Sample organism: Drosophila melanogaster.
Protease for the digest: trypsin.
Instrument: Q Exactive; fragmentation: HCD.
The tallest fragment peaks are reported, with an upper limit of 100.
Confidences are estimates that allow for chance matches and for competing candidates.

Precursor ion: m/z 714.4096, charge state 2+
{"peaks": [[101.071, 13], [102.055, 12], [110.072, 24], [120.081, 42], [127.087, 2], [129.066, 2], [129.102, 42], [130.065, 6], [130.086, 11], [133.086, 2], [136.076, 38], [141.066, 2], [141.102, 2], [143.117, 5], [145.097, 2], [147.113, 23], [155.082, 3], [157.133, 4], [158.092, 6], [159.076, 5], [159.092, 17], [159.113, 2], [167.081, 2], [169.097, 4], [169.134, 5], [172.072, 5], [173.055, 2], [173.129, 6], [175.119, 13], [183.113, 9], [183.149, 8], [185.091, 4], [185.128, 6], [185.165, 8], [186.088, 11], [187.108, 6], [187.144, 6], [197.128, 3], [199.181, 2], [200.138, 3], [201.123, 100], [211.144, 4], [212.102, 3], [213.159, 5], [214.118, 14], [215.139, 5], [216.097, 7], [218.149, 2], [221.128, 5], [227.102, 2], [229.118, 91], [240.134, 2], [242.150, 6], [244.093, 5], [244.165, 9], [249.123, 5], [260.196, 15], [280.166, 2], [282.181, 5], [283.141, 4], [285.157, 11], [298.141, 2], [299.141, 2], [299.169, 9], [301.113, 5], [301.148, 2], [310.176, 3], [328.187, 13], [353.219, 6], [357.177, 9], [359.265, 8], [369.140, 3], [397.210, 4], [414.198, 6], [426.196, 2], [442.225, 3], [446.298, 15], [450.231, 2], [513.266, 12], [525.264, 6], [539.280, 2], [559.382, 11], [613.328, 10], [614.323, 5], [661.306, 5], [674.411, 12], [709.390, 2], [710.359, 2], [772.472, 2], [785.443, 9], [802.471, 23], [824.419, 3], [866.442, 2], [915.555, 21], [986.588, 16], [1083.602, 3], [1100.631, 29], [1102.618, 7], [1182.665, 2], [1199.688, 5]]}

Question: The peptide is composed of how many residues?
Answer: Its length is 13 residues.

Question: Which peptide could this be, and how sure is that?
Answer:
1) DLVNALQDLSVLK (high)

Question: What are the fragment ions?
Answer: {"101.071": "imm. Q", "129.102": "y1-H2O", "130.086": "y1-NH3", "147.113": "y1", "157.133": "internal-AL-CO", "158.092": "internal-NA-CO", "159.113": "internal-SV-CO", "169.097": "internal-SV-H2O", "185.128": "internal-AL", "185.165": "internal-LV-CO", "186.088": "internal-NA", "187.108": "internal-SV", "201.123": "a2", "213.159": "internal-LV", "214.118": "internal-VN", "216.097": "internal-QD-CO", "229.118": "b2", "242.150": "internal-LQ", "244.093": "internal-QD", "260.196": "y2", "285.157": "internal-VNA", "299.169": "internal-NAL", "310.176": "b3-H2O", "328.187": "b3", "357.177": "internal-LQD", "359.265": "y3", "442.225": "b4", "446.298": "y4", "513.266": "b5", "559.382": "y5", "674.411": "y6", "785.443": "y7-NH3", "802.471": "y7", "915.555": "y8", "986.588": "y9", "1083.602": "y10-NH3", "1100.631": "y10", "1182.665": "y11-NH3", "1199.688": "y11"}

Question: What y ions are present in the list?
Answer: y1, y2, y3, y4, y5, y6, y7, y8, y9, y10 and y11.